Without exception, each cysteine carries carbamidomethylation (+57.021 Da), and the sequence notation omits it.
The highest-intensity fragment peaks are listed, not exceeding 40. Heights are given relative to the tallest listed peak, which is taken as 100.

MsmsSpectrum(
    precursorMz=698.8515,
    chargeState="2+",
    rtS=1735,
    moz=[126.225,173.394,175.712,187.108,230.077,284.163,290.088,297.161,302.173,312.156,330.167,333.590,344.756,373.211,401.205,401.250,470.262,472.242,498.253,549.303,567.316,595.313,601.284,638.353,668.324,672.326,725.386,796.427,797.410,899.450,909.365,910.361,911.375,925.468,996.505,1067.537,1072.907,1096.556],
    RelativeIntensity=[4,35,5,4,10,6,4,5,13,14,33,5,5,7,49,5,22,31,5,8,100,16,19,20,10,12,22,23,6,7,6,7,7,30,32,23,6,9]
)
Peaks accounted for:
mz,ion
373.211,y3
470.262,y4
567.316,y5
638.353,y6
725.386,y7
796.427,y8
925.468,y9
996.505,y10
1067.537,y11
330.167,b3
401.205,b4
472.242,b5
601.284,b6
672.326,b7
549.303,y5-H2O
312.156,b3-H2O
302.173,a3
Rank 1: [Formyl]-TSIAAEASAPPPEK
Certainty: 0.90
Molecular formula: C60H97N15O23 | Calculated mass: 1395.6882 Da | Mass error: +0.2 ppm | Organism: Ferrimicrobium acidiphilum | Residues the ladder does not order: T1-I3, P12-K14

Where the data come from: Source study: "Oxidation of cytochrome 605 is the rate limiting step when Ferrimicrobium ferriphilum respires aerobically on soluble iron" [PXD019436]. This one is from Ferrimicrobium acidiphilum DSM 19497. The study asks which respiratory proteins let the acidophilic actinobacterium Ferrimicrobium acidiphilum oxidise extracellular ferrous iron, combining in situ absorbance kinetics on intact cells with genomic and proteomic analysis. For the proteome, a single cell pellet was digested and fractionated offline into 12 fractions, each analysed by LC-MS/MS. Experimental condition: run type: fraction series; strain: DSM 19497; material: cells; fraction: basic reverse phase fraction 02. The digest was prepared with trypsin. Fragmentation by HCD; spectra measured on Orbitrap Fusion.